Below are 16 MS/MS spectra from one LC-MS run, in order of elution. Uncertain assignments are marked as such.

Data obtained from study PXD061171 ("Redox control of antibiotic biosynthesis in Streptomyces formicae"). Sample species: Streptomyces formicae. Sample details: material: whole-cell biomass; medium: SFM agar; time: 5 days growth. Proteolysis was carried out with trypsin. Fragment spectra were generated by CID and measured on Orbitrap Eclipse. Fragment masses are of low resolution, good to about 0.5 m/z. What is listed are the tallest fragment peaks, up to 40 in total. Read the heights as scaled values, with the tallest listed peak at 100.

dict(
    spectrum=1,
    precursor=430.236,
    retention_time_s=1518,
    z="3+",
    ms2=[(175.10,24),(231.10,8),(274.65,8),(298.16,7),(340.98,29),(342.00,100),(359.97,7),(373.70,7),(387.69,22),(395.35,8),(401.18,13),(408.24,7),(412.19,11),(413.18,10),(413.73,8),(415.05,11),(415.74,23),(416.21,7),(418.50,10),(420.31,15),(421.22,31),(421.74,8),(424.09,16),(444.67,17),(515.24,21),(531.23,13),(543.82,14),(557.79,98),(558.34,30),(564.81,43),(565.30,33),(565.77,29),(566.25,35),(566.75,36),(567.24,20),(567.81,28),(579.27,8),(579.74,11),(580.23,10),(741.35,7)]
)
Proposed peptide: [TMTpro]-RSPENPER, 99%
Fragment annotation: 175.10 -> y1, 231.10 -> b1++, 274.65 -> b2++, 387.69 -> b4++, 401.18 -> y3, 415.05 -> y7++, 444.67 -> b5++, 515.24 -> y4, 531.23 -> b2-NH3, 557.79 -> b7++, 741.35 -> y6

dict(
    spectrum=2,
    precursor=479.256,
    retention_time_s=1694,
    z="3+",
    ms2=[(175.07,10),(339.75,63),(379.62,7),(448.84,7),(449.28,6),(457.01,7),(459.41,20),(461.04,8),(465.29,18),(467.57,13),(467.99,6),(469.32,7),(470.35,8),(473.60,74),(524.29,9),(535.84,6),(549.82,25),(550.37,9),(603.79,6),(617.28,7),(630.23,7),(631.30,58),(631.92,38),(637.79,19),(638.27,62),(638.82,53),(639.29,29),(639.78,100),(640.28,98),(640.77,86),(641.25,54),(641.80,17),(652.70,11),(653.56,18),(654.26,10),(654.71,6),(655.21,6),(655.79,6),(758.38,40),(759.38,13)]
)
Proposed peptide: [TMTpro]-C[Carbamidomethyl]GRPHSVYR, 98%
Fragment annotation: 175.07 -> y1, 339.75 -> b3++, 457.01 -> b5++, 465.29 -> b1, 473.60 -> p-H2O+++, 524.29 -> y4, 549.82 -> b7++, 631.30 -> b8++, 758.38 -> y6, 759.38 -> y6 13C

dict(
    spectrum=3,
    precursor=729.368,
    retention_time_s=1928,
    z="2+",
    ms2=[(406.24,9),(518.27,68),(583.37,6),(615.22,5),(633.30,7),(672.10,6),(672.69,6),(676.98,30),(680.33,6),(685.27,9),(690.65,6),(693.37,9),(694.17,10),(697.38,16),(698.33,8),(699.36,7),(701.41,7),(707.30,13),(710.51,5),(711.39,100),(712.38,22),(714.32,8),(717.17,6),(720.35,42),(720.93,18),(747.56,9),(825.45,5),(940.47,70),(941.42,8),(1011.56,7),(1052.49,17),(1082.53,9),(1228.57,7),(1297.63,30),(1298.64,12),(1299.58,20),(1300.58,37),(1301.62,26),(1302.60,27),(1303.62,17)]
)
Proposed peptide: [TMTpro]-TYQQDAANSR, 99%
Fragment annotation: 406.24 -> b1, 518.27 -> y5, 615.22 -> y6-H2O, 633.30 -> y6, 680.33 -> b3-NH3, 697.38 -> b3, 698.33 -> b3 13C, 720.35 -> p-H2O++, 825.45 -> b4, 940.47 -> b5, 941.42 -> b5 13C, 1011.56 -> b6, 1052.49 -> y9, 1082.53 -> b7

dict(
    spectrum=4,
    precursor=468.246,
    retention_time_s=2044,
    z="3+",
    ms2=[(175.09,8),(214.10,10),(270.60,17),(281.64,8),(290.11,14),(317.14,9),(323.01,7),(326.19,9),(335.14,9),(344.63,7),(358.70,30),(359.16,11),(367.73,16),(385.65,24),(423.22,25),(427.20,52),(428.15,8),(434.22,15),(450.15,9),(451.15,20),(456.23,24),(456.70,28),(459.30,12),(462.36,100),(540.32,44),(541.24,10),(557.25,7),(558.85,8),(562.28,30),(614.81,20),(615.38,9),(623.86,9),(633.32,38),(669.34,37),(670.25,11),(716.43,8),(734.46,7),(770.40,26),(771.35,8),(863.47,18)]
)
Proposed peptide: [TMTpro]-EQATELHDR, 99%
Fragment annotation: 175.09 -> y1, 214.10 -> y3++, 270.60 -> y4++, 290.11 -> y2, 326.19 -> y5-H2O++, 335.14 -> y5++, 358.70 -> b4-H2O++, 367.73 -> b4++, 385.65 -> y6++, 423.22 -> b5-H2O++, 427.20 -> y3, 428.15 -> y3 13C, 434.22 -> b1, 462.36 -> p-H2O+++, 540.32 -> y4, 541.24 -> y4 13C, 557.25 -> b7++, 562.28 -> b2, 614.81 -> b8++, 633.32 -> b3, 669.34 -> y5, 670.25 -> y5 13C, 716.43 -> b4-H2O, 734.46 -> b4, 770.40 -> y6, 771.35 -> y6 13C, 863.47 -> b5

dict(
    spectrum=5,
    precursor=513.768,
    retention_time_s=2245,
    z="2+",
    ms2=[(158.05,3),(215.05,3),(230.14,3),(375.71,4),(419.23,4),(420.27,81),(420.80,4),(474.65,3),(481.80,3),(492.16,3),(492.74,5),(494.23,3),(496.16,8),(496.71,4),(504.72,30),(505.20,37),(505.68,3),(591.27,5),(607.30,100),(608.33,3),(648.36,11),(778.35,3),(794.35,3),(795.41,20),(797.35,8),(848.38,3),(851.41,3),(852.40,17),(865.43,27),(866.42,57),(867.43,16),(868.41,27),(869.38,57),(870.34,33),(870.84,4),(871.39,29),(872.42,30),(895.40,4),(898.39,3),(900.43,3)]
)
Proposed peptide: [TMTpro]-DGNGFGR, 99%
Fragment annotation: 158.05 -> y1-NH3, 215.05 -> y2-NH3, 419.23 -> y4-NH3, 420.27 -> b1, 505.20 -> p-H2O++, 591.27 -> b3, 607.30 -> y6, 608.33 -> y6 13C, 648.36 -> b4, 778.35 -> b5-NH3, 795.41 -> b5, 852.40 -> b6

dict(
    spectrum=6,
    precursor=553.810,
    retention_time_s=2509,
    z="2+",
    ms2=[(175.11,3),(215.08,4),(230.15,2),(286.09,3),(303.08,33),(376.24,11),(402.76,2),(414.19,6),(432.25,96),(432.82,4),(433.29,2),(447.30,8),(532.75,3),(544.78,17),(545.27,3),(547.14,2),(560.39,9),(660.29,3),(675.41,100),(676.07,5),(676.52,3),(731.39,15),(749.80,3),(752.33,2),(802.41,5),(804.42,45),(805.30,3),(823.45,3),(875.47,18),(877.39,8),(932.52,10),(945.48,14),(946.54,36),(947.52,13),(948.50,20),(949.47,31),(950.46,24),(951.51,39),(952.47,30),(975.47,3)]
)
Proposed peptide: [TMTpro]-AALDEAGR, 99%
Fragment annotation: 175.11 -> y1, 215.08 -> y2-NH3, 286.09 -> y3-NH3, 303.08 -> y3, 376.24 -> b1, 414.19 -> y4-H2O, 432.25 -> y4, 447.30 -> b2, 544.78 -> p-H2O++, 547.14 -> y5, 560.39 -> b3, 660.29 -> y6, 675.41 -> b4, 731.39 -> y7, 804.42 -> b5, 805.30 -> b5 13C, 875.47 -> b6, 932.52 -> b7

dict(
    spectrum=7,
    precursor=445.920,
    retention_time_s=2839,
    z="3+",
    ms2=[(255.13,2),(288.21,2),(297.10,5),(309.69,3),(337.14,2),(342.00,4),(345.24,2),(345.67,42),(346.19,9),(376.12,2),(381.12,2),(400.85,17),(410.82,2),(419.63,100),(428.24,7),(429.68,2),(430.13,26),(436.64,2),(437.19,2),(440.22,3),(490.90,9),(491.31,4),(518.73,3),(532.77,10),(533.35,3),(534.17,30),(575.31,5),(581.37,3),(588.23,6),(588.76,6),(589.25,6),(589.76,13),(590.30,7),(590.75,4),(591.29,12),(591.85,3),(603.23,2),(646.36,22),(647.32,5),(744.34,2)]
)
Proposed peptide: [TMTpro]-RNDAFGVPR, 99%
Fragment annotation: 255.13 -> y2-NH3, 345.67 -> b3++, 428.24 -> y4, 532.77 -> b7++, 581.37 -> b8++, 646.36 -> y6, 647.32 -> y6 13C

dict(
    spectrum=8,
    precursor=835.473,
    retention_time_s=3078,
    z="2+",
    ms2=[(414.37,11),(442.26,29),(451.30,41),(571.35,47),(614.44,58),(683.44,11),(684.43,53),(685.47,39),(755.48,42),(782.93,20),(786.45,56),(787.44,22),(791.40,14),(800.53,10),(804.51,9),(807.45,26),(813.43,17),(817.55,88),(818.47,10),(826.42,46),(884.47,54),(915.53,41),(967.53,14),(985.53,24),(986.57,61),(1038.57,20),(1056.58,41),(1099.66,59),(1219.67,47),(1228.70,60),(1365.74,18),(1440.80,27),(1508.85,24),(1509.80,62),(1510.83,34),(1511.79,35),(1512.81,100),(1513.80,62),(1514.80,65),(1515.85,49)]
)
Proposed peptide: [TMTpro]-HELAETAYK[TMTpro], 99%
Fragment annotation: 414.37 -> a1, 442.26 -> b1, 451.30 -> y1, 571.35 -> b2, 614.44 -> y2, 684.43 -> b3, 685.47 -> y3, 755.48 -> b4, 786.45 -> y4, 787.44 -> y4 13C, 826.42 -> p-H2O++, 884.47 -> b5, 915.53 -> y5, 967.53 -> b6-H2O, 985.53 -> b6, 986.57 -> y6, 1038.57 -> b7-H2O, 1056.58 -> b7, 1099.66 -> y7, 1219.67 -> b8, 1228.70 -> y8

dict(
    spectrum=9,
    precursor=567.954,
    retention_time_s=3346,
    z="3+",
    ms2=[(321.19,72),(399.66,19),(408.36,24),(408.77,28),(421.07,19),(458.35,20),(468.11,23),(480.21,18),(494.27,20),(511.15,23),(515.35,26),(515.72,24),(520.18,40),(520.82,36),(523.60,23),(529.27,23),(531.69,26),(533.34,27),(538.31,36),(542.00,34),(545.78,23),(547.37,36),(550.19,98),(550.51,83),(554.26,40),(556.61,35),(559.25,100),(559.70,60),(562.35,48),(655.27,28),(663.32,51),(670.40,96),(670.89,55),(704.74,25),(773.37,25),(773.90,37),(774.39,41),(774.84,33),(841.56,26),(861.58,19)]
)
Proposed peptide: [TMTpro]-DENPTWTHLER, 85%
Fragment annotation: 421.07 -> y6++, 515.35 -> b6-H2O++, 520.18 -> y8++, 554.26 -> y4, 655.27 -> y5, 663.32 -> b3, 841.56 -> y6, 861.58 -> b5

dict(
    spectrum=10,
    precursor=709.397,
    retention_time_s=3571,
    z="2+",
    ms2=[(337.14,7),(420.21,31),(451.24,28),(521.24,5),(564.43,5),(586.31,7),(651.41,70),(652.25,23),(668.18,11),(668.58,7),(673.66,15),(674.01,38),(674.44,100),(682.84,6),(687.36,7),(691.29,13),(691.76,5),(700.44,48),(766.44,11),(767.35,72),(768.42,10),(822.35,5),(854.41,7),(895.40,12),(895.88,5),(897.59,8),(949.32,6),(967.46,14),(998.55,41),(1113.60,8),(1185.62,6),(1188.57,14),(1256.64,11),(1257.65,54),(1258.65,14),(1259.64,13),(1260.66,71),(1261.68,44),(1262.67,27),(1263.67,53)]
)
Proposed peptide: [TMTpro]-DTMDSLK[TMTpro], 99%
Fragment annotation: 420.21 -> b1, 451.24 -> y1, 521.24 -> b2, 564.43 -> y2, 651.41 -> y3, 700.44 -> p-H2O++, 766.44 -> y4, 767.35 -> b4, 768.42 -> b4 13C, 854.41 -> b5, 897.59 -> y5, 949.32 -> b6-H2O, 967.46 -> b6, 998.55 -> y6

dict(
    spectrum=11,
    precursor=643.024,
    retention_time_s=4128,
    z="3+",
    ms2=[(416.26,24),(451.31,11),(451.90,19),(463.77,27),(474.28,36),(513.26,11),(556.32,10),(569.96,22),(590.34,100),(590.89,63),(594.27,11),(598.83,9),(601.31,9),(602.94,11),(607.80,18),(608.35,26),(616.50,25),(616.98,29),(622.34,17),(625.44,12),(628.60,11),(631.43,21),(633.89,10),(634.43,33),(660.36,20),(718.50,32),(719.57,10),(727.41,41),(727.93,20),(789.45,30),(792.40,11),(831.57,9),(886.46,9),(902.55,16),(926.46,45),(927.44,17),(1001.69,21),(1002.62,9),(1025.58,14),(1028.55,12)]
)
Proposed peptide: [TMTpro]-LTAQLAVHEADEGLR, 99%
Fragment annotation: 463.77 -> y8++, 474.28 -> y4, 513.26 -> y9++, 569.96 -> b8++, 590.34 -> b3, 625.44 -> b9-H2O++, 634.43 -> b9++, 660.36 -> y6, 718.50 -> b4, 719.57 -> b4 13C, 727.41 -> b11++, 789.45 -> y7, 831.57 -> b5, 902.55 -> b6, 926.46 -> y8, 927.44 -> y8 13C, 1001.69 -> b7, 1002.62 -> b7 13C, 1025.58 -> y9

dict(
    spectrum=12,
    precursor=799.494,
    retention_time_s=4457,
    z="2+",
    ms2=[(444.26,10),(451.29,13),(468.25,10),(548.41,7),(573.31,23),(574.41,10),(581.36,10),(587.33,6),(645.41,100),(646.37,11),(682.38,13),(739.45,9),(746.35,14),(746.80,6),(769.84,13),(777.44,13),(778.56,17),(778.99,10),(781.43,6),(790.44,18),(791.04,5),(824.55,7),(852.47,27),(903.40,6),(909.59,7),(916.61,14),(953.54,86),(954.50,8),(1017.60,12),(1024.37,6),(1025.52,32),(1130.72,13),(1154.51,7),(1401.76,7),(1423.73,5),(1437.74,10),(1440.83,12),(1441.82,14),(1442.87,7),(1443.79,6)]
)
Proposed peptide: [TMTpro]-YLTGLTPPK[TMTpro], 99%
Fragment annotation: 451.29 -> y1, 468.25 -> b1, 548.41 -> y2, 581.36 -> b2, 645.41 -> y3, 646.37 -> y3 13C, 682.38 -> b3, 739.45 -> b4, 746.35 -> y4, 790.44 -> p-H2O++, 824.55 -> a5, 852.47 -> b5, 916.61 -> y6, 953.54 -> b6, 954.50 -> b6 13C, 1017.60 -> y7, 1130.72 -> y8

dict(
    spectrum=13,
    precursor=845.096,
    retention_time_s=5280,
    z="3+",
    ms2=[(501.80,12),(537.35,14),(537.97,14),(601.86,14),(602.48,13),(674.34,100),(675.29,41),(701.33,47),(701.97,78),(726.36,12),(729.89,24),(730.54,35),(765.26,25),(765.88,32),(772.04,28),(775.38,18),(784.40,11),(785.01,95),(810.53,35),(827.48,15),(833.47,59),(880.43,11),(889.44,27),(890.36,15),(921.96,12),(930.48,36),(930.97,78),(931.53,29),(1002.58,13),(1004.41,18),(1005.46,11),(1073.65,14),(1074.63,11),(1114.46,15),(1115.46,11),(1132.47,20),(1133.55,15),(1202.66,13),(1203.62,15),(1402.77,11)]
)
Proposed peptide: [TMTpro]-TIIQELAEQAGADGGTPSEDAR, 90%
Fragment annotation: 501.80 -> b6++, 537.35 -> b7++, 602.48 -> y13++, 674.34 -> y6, 675.29 -> y6 13C, 729.89 -> b11++, 765.88 -> b12++, 775.38 -> y7, 880.43 -> b15++, 889.44 -> y9, 890.36 -> y9 13C, 930.97 -> b16++, 1002.58 -> b6, 1004.41 -> y10, 1005.46 -> y10 13C, 1073.65 -> b7, 1074.63 -> b7 13C, 1114.46 -> y12-H2O, 1115.46 -> y12-H2O 13C, 1132.47 -> y12, 1133.55 -> y12 13C, 1202.66 -> b8, 1203.62 -> y13

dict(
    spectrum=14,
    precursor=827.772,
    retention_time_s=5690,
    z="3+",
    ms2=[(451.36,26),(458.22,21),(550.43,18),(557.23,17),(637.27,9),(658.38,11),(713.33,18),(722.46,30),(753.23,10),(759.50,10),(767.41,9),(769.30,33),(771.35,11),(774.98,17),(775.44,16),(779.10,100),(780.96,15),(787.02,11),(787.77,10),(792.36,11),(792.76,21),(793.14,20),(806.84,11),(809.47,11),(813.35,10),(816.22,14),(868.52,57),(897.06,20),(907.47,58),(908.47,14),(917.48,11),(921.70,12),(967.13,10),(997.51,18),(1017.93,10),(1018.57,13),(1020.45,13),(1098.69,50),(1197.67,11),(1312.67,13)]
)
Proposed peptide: [TMTpro]-ITAADELIQTTLPDDEYLR, 60%
Fragment annotation: 451.36 -> y3, 722.46 -> b11-H2O++, 779.10 -> b12-H2O++, 792.36 -> y6-H2O, 907.47 -> y7, 908.47 -> y7 13C, 1018.57 -> b7, 1020.45 -> y8

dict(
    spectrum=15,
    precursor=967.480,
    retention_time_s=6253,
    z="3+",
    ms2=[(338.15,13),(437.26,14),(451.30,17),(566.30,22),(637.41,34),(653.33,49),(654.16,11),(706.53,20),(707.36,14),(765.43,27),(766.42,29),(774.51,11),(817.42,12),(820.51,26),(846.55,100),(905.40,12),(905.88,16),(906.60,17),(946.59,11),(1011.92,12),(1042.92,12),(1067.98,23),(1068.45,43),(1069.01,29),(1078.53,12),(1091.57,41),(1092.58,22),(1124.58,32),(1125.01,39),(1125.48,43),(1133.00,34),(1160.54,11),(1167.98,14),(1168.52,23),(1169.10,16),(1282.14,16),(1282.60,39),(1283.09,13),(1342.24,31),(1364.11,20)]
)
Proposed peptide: [TMTpro]-AGC[Carbamidomethyl]VAAEGAPAEVFEEELLSEVYR, 90%
Fragment annotation: 338.15 -> y2, 437.26 -> y3, 566.30 -> y4, 653.33 -> y5, 654.16 -> y5 13C, 766.42 -> y6, 905.88 -> y15++, 1011.92 -> b17++, 1068.45 -> b18++, 1091.57 -> b9, 1092.58 -> b9 13C, 1125.01 -> b19++, 1160.54 -> a10, 1168.52 -> b20++, 1282.60 -> b22++, 1364.11 -> b23++

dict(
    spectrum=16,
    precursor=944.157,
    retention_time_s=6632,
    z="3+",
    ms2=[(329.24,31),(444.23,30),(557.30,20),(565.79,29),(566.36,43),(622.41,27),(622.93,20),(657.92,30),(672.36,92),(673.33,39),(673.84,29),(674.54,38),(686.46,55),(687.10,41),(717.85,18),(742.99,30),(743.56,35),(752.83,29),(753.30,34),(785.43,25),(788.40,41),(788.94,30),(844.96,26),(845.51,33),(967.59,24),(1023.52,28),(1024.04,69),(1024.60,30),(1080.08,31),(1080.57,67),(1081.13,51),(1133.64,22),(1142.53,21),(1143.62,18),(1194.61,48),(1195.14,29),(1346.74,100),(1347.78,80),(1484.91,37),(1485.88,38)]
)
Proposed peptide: [TMTpro]-GTAAETLGAEDLAALDELLDIDGPR, 90%
Fragment annotation: 329.24 -> y3, 444.23 -> y4, 557.30 -> y5, 672.36 -> y6, 673.33 -> y6 13C, 717.85 -> b12++, 753.30 -> b13++, 785.43 -> y7, 788.40 -> b14++, 844.96 -> b15++, 1023.52 -> b18++, 1080.57 -> b19++, 1142.53 -> y10, 1143.62 -> y10 13C, 1194.61 -> b21++